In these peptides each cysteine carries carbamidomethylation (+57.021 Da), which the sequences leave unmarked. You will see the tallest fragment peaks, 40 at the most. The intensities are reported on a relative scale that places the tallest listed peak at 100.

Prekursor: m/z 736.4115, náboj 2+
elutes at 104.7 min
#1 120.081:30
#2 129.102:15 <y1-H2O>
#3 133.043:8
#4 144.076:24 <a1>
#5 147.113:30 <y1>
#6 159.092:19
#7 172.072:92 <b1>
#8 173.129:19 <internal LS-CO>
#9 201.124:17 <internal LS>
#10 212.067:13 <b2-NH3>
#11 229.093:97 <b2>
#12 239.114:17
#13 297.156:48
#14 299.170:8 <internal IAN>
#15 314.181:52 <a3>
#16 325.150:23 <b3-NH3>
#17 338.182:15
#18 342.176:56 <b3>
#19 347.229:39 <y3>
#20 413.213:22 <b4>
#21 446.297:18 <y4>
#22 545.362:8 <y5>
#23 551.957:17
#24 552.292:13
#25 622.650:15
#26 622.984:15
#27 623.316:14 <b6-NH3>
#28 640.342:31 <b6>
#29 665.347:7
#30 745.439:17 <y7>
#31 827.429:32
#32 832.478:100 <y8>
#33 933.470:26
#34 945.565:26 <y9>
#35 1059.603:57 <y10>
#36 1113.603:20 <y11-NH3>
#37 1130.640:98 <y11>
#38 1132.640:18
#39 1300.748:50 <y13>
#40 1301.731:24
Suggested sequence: [Carbamyl]-QGIANLSAEVVSLK - 99%
Molecular formula: C63H110N18O22
Intensity explained: 76%
Backbone bonds with an ion: 11 of 13
Organism: Homo sapiens
Residues whose order the peaks leave open: A8-E9, S12-L13

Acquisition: The material is from Homo sapiens. Recorded for this sample: strain: U2OS; treatment: untreated; time: 0 h; extract: His10-SUMO-2 conjugate purification (denaturing). Digestion of the proteins employed trypsin. The data were collected using HCD fragmentation.